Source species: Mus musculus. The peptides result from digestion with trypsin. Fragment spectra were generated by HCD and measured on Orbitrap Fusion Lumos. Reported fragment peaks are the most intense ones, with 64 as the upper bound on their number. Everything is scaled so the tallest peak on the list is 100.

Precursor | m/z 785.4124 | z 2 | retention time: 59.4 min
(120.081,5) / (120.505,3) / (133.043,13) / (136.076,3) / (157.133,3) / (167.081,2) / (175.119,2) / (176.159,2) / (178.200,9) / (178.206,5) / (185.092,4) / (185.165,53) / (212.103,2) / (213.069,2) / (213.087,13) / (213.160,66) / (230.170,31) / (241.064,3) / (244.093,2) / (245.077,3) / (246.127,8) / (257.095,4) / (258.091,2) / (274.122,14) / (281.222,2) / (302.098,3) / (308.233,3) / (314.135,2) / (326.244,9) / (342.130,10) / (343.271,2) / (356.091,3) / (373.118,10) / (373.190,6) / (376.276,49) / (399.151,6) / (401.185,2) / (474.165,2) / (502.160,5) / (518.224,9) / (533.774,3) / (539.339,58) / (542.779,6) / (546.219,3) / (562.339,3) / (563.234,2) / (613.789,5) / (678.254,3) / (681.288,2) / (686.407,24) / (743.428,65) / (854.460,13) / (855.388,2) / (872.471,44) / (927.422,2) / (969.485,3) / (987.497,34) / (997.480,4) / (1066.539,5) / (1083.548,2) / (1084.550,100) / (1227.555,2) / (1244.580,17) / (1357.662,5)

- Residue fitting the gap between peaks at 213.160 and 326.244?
  Gap of 113.084 observed, consistent with residue mass 113.084 for leucine or isoleucine (L/I).

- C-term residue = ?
  Lysine [K].

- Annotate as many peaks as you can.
  - y1, 376.276
- y2, 539.339
- y3, 686.407
- y4, 743.428
- y5, 872.471
- y6, 987.497
- y7, 1084.550
- y7(2+), 542.779
- y8, 1244.580
- y9, 1357.662
- b2, 213.160
- b3, 326.244
- y5-H2O, 854.460
- y6-H2O, 969.485
- y7-H2O, 1066.539
- y7-H2O(2+), 533.774
- y8-NH3, 1227.555
- y8-H2O(2+), 613.789
- b3-H2O, 308.233
- a2, 185.165
- PD-CO internal, 185.092
- PD internal, 213.087
- DE internal, 245.077
- IC[+57.0215]-CO internal, 246.127
- C[+57.0215]P internal, 258.091
- IC[+57.0215] internal, 274.122
- DEG internal, 302.098
- PDE internal, 342.130
- C[+57.0215]PD internal, 373.118
- VIC[+57.0215] internal, 373.190
- PDEG internal, 399.151
- C[+57.0215]PDE internal, 502.160
- PDEGF internal, 546.219
- immonium F, 120.081
- immonium C(cam), 133.043
- immonium Y, 136.076
- whole tag, 230.170

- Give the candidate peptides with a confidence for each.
    LVIC[+57.0215]PDEGFYK[+229.1629]	99%

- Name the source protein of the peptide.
  NEDD8-conjugating enzyme Ubc12 (Ube2m, P61082), residues 62 to 72.

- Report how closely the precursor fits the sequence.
  The calculated m/z equals 785.4129; accordingly, the error equals -0.6 ppm.